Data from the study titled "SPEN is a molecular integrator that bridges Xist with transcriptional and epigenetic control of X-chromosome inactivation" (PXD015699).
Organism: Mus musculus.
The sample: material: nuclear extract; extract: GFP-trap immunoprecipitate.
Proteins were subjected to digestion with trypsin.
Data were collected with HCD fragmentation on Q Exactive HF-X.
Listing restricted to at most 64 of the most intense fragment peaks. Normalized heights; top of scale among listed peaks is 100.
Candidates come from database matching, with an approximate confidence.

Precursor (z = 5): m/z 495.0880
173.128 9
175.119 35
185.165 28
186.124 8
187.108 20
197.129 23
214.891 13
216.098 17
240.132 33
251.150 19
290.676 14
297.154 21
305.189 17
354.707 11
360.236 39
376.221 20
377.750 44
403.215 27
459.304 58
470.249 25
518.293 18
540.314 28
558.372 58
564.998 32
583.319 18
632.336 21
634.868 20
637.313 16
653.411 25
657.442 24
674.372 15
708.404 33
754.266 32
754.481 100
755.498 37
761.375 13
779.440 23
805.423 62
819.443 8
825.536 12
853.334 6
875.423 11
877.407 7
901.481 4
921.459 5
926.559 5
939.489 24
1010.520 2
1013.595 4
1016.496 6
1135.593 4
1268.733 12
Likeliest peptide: SQKPVPAAPAQKPGTSTAPVVVGKR, probability 99%
Modifications: none; Chemical formula: C109H187N33O32; Theoretical neutral mass: 2470.4020 Da; Error: +0.7 ppm; Share of listed intensity explained: 46%; Species: Mus musculus; Observed mass: 2470.404 Da; Order not shown by the fragments: S1-Q2, K3-V5, P6-A7, P9-K12, P13-T17, G23-K24
Ions assigned: 175.119 [y1] | 186.124 [internal GK] | 197.129 [internal PV] | 216.098 [b2] | 240.132 [internal PAA] | 297.154 [internal PAQ] | 354.707 [b7(2+)] | 360.236 [y3] | 377.750 [y7(2+)] | 459.304 [y4] | 540.314 [b5] | 558.372 [y5] | 564.998 [y17(3+)] | 634.868 [y13(2+)] | 657.442 [y6] | 708.404 [b7] | 779.440 [b8] | 825.536 [y8] | 1268.733 [y13]